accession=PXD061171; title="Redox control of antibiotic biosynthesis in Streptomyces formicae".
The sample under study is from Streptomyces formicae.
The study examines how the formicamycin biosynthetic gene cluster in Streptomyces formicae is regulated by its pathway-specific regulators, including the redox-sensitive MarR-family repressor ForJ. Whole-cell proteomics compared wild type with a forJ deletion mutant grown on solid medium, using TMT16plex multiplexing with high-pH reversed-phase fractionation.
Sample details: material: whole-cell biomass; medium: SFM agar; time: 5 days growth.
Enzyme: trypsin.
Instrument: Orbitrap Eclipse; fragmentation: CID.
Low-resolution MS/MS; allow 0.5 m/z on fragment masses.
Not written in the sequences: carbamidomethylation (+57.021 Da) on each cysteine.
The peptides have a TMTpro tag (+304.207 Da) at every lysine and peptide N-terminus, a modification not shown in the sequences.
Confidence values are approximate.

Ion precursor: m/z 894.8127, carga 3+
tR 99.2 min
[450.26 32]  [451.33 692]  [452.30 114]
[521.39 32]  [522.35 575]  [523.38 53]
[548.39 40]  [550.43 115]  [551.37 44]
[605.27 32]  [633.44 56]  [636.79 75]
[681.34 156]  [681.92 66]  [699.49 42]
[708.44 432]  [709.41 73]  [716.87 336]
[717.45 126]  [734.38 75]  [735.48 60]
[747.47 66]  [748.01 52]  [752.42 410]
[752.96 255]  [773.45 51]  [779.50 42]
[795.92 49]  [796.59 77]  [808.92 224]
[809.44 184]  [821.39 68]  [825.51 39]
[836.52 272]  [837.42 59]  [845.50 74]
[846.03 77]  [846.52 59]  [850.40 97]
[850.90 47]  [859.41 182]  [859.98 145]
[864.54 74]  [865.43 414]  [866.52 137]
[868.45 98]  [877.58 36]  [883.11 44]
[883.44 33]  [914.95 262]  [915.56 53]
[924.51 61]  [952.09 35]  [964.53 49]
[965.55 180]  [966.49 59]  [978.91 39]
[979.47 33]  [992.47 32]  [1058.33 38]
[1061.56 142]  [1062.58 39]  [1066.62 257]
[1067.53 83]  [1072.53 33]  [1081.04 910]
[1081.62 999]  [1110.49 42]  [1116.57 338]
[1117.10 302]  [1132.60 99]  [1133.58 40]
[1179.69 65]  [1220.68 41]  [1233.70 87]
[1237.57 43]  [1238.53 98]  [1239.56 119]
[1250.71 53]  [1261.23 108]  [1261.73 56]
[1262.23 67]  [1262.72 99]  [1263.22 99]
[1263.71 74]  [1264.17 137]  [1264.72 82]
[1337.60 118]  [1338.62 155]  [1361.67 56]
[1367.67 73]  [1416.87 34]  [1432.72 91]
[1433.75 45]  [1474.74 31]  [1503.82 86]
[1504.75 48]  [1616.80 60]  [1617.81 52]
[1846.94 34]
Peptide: ADGWMPVATGAAALTEQWAK
Chance of being right: 99%
Could also be: none in contention
Error: +1.1 ppm; Explained intensity: 58%; Backbone bonds with an ion: 14 of 19; Protein match: Hydride transferase 1 (KY5_1235, A0A291Q409); Location: 201-220; Precursor neutral mass: 2681.416 Da; Order taken from the database: A1-G3, P6-V7, T9-A11
What each peak is: 451.33: y1, 452.30: y1 isotope, 522.35: y2, 523.38: y2 isotope, 548.39: b3, 636.79: b10-18(2+), 681.34: b11(2+), 708.44: y3, 709.41: y3 isotope, 716.87: b12(2+), 734.38: b4, 752.42: b13(2+), 808.92: b14(2+), 836.52: y4, 850.40: b15-18(2+), 859.41: b15(2+), 865.43: b5, 866.52: b5 isotope, 914.95: b16-18(2+), 965.55: y5, 966.49: y5 isotope, 1061.56: b7, 1062.58: b7 isotope, 1066.62: y6, 1067.53: y6 isotope, 1081.04: b18(2+), 1116.57: b19(2+), 1132.60: b8, 1133.58: b8 isotope, 1179.69: y7, 1233.70: b9 or y8-17, 1250.71: y8, 1361.67: b11, 1432.72: b12, 1433.75: b12 isotope, 1503.82: b13, 1504.75: b13 isotope, 1616.80: b14, 1617.81: b14 isotope, 1846.94: b16